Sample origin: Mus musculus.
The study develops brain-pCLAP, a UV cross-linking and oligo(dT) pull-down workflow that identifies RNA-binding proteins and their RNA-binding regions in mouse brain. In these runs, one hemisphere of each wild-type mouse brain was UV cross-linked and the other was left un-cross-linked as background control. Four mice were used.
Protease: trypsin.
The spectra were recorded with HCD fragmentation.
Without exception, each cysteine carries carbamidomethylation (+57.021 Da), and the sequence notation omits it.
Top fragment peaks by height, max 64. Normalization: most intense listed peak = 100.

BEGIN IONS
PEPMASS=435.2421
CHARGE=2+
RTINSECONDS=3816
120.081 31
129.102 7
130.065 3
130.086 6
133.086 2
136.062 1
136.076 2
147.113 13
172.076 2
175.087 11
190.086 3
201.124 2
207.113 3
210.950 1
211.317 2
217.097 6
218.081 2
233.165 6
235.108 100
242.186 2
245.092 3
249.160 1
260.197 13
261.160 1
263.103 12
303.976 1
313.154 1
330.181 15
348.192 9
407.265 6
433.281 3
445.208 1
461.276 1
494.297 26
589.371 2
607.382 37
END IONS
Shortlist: {"DFISFIK": 0.99}
Mods: none | Molecular formula: C43H64N8O11 | Error: +0.2 ppm | Backbone bonds with an ion: 5 of 6 | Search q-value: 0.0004 | Protein: Glutamate receptor ionotropic, NMDA 2A (Grin2a, P35436) | Position in protein: 182-188 | Residues the ladder does not order: D1-F2
Fragment ions: 235.108 a2, 607.382 y5, 120.081 F immonium, 494.297 y4, 260.197 y2, 147.113 y1, 263.103 b2, 348.192 a3, 129.102 y1-H2O, 407.265 y3, 233.165 FI-CO internal, 130.086 y1-NH3, 245.092 b2-H2O, 242.186 y2-H2O, 201.124 IS internal, 589.371 y5-H2O, 261.160 FI internal, 445.208 b4-H2O, 461.276 ISFI internal